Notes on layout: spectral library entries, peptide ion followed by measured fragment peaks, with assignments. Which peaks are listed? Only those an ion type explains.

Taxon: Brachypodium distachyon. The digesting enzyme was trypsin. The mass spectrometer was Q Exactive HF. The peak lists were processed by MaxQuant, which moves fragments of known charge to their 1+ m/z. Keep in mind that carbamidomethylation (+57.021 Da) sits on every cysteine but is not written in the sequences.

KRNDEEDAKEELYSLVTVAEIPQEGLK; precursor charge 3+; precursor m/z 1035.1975
129.102 12 y1-H2O
147.113 8 y1
226.119 16 int PQ
514.275 10 b4
671.373 100 y6
784.456 19 y7
854.397 10 b14++
887.383 22 b7
913.498 22 y8
958.418 8 b8
984.537 66 y9
1060.535 7 b18++
1083.605 30 y10
1184.648 71 y11
1283.724 37 y12
1457.681 25 b12
1483.837 14 y14
1620.745 27 b13
1646.871 8 y15
1792.870 13 a15
1802.856 9 b15-H2O
1820.868 44 b15
1919.931 64 b16
2002.978 14 b17-H2O
2020.988 13 b17
2191.072 11 b19
2433.195 16 b21
Probability correct: 0.99